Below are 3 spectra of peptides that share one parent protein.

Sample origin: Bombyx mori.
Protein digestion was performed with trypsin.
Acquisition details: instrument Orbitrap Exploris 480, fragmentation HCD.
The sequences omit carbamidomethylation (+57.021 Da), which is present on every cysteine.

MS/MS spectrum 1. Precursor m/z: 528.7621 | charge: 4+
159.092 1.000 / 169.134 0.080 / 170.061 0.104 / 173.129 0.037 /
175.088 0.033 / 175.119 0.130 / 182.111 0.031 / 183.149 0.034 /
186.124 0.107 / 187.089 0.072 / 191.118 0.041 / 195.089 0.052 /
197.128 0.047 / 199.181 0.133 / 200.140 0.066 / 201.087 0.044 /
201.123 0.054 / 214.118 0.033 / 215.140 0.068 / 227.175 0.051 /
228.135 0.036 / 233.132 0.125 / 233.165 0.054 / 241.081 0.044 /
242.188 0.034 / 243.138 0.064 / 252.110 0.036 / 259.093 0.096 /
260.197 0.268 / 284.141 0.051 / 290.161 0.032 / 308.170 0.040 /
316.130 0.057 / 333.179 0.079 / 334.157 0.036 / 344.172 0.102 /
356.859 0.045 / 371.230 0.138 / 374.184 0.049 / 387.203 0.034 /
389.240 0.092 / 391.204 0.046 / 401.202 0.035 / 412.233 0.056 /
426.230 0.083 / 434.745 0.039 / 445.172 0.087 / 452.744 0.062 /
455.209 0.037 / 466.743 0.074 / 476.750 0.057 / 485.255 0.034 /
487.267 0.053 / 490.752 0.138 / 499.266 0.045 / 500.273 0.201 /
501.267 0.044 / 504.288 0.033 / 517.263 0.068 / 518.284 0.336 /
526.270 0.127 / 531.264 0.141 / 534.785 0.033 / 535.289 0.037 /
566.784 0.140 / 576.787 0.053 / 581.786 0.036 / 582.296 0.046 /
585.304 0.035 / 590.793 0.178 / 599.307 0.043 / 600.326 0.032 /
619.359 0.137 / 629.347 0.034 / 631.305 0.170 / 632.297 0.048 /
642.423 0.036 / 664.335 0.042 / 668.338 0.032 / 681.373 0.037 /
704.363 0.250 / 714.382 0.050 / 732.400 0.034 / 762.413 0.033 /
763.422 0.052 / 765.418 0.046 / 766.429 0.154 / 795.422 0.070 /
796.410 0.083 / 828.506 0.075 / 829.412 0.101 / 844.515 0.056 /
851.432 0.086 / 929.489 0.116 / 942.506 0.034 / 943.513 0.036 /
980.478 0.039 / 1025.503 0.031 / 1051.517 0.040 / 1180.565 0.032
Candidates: {"M[+15.9949]IGHLINHEAEFWEELK": 0.99}
Labelled peaks: y2 +LK = 260.20 | y3 +E = 389.24 | y4 +E = 518.28 | y5 +W = 704.36 | y6 +F = 851.43 | y7 +E = 980.48 | y8 +A = 1051.52 | y9 +E = 1180.57 | y13^2+ = 829.41 | b4 = 455.21 | b6 +LI = 681.37 | b7 +N = 795.42 | b8^2+ +H = 466.74 | b9^2+ +E = 531.26 | b10^2+ +A = 566.78 | b11^2+ +E = 631.31 | y2-H2O = 242.19 | y3-H2O = 371.23 | y4-H2O = 500.27 | y5-NH3^2+ = 344.17 | b2-CH4SO = 197.13 | a2 = 233.13 | GH internal = 195.09 | LI-CO internal = 199.18 | IN-CO internal = 200.14 | EA internal = 201.09 | LI internal = 227.18 | IN internal = 228.14 | EE-H2O internal = 241.08 | NH internal = 252.11 | EE internal = 259.09 | IGH internal = 308.17 | WE internal = 316.13 | FW internal = 334.16 | WEE internal = 445.17 | Imm-W = 159.09

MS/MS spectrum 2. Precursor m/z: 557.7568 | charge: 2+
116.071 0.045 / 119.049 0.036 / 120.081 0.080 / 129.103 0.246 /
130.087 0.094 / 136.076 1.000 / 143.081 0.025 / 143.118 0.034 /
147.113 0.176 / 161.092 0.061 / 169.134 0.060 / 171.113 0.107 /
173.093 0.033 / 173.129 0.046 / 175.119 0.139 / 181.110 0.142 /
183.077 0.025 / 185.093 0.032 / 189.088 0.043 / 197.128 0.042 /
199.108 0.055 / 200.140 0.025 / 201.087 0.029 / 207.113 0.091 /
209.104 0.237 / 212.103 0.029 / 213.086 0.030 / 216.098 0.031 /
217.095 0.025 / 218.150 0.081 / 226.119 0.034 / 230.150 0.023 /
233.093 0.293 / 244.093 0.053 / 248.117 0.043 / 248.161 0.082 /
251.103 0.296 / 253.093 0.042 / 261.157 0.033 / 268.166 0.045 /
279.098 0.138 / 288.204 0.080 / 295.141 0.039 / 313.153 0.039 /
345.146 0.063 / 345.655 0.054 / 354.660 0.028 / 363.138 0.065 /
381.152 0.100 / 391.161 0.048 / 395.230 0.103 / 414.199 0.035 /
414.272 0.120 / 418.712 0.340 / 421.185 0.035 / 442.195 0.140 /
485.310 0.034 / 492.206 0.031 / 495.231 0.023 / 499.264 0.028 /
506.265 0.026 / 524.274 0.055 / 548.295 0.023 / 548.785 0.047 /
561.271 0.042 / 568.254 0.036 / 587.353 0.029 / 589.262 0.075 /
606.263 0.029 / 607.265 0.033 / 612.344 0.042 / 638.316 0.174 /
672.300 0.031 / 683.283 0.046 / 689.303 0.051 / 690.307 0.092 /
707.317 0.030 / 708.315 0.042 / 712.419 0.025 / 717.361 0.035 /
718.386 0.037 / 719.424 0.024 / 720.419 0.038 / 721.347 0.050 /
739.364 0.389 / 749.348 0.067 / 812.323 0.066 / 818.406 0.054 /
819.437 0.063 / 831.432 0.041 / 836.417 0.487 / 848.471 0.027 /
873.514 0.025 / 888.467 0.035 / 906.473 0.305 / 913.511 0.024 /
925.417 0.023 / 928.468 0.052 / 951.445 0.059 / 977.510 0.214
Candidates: {"YDPTNEFTK": 0.99}
Labelled peaks: y1 +K = 147.11 | y2 +T = 248.16 | y3 +F = 395.23 | y4 +E = 524.27 | y5 +N = 638.32 | y6 +T = 739.36 | y7 +P = 836.42 | y7^2+ = 418.71 | y8 +D = 951.45 | b2 +YD = 279.10 | y1-H2O = 129.10 | y1-NH3 = 130.09 | y2-H2O = 230.15 | y4-H2O = 506.27 | y6-H2O = 721.35 | y7-H2O = 818.41 | a2 = 251.10 | PT-CO internal = 171.11 | DP-CO internal = 185.09 | PT internal = 199.11 | DP internal = 213.09 | TN internal = 216.10 | NE internal = 244.09 | PTN-H2O internal = 295.14 | PTN internal = 313.15 | NEF internal = 391.16 | PTNE internal = 442.20 | PTNEF internal = 589.26 | PTNEFT internal = 690.31 | Imm-F = 120.08 | Imm-Y = 136.08
Likely interfering peptide: HDQPQTIQYAAPVAK (3+, m/z 556.29): y2 = 218.15 | b2 = 253.09 | b3 = 381.15 | y4 = 414.27 | y5 = 485.31 | b5 = 606.26 | b6 = 707.32

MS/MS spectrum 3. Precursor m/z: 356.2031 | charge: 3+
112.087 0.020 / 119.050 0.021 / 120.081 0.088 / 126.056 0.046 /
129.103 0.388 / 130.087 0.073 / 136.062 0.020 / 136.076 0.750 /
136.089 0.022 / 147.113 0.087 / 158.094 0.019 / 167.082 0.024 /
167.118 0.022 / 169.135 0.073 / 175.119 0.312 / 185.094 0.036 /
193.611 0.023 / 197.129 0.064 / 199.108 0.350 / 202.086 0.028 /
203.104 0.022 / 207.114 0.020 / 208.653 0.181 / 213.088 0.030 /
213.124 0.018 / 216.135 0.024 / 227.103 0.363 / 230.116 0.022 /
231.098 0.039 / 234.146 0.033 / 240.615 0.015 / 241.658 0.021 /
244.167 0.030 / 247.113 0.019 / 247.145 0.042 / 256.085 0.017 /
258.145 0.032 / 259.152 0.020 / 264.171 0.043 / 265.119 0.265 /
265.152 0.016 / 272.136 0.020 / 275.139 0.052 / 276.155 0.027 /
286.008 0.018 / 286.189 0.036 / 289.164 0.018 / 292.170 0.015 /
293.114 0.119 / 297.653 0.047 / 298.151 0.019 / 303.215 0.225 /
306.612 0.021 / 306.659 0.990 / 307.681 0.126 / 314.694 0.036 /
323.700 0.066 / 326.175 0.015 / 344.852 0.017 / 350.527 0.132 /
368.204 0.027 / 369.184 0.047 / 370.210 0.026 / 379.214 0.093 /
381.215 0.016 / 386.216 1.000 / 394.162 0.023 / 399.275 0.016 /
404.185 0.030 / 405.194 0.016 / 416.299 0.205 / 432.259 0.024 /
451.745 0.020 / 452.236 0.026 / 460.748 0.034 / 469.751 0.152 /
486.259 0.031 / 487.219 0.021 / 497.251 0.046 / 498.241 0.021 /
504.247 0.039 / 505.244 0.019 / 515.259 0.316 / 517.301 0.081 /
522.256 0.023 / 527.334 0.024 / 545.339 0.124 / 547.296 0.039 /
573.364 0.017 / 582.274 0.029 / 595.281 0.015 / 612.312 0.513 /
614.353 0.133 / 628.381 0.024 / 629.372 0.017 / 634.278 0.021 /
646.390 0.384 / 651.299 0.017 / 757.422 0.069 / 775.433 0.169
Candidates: {"KYETELKR": 0.99}
Labelled peaks: y1 +R = 175.12 | y2 +K = 303.22 | y3 +L = 416.30 | y3^2+ = 208.65 | y4 +E = 545.34 | y5 +T = 646.39 | y5^2+ = 323.70 | y5^3+ = 216.14 | y6 +E = 775.43 | y7^2+ +Y = 469.75 | b4 = 522.26 | b5 +E = 651.30 | y1-NH3 = 158.09 | y2-NH3 = 286.19 | y3-NH3 = 399.28 | y4-H2O = 527.33 | y5-H2O = 628.38 | y5-H2O^2+ = 314.69 | y6-H2O = 757.42 | y6-H2O^2+ = 379.21 | y7-H2O^2+ = 460.75 | b2-NH3 = 275.14 | b3-NH3 = 404.19 | b4-H2O = 504.25 | b5-NH3 = 634.28 | a2 = 264.17 | parent-NH3^3+ = 350.53 | YET internal = 394.16 | Imm-R-NH3 = 112.09 | Imm-Y = 136.08

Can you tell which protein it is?
Chemosensory protein 5 (692615, Q3LBA3).

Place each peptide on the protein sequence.
MIGHLINHEAEFWEELK (87-103), YDPTNEFTK (106-114), KYETELKR (115-122).

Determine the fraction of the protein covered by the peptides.
34/125 residues (27%).